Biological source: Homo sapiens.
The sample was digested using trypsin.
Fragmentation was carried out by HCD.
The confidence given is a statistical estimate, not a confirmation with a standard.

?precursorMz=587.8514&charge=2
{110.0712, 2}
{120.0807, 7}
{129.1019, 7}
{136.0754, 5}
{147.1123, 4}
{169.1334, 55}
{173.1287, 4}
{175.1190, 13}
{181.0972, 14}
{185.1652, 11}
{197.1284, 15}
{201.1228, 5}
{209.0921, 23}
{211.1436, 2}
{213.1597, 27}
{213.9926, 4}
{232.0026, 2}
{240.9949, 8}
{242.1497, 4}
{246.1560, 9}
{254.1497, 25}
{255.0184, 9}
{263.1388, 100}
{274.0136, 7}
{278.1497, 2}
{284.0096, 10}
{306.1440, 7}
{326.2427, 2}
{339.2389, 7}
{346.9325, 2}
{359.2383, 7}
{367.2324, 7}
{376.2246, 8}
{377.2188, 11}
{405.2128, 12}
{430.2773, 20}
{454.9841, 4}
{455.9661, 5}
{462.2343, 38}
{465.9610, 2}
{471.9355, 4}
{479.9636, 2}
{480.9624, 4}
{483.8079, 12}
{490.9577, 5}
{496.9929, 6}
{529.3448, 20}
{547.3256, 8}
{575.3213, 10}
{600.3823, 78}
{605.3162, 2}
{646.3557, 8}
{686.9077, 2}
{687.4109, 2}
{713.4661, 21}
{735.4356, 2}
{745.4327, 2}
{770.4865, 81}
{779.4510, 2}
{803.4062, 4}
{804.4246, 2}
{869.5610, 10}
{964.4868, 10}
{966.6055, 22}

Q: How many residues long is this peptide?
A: The peptide has 12 residues.

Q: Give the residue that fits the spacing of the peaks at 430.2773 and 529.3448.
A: With a residue mass of 99.0684, valine (V) matches the gap of 99.0675.

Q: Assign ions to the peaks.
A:
y1+: 175.12
y2+: 246.16
y3+: 359.24
y4+: 430.28
y5+: 529.34
y6+: 600.38
y7+: 713.47
y8+: 770.49
y9+: 869.56
y10+: 966.61
y10++: 483.81
b2+: 209.09
b3+: 306.14
b4+: 405.21
b5+: 462.23
b6+: 575.32
b7+: 646.36
a2+: 181.10
a3+: 278.15
a4+: 377.22
a6+: 547.33
int PV-CO: 169.13
int PV: 197.13
int GIA: 242.15
int PVG: 254.15
int PVGI: 367.23

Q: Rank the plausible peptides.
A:
1. (-17.03)-QPPVGIAVALAR, probability 0.99

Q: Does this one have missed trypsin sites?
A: Zero missed sites.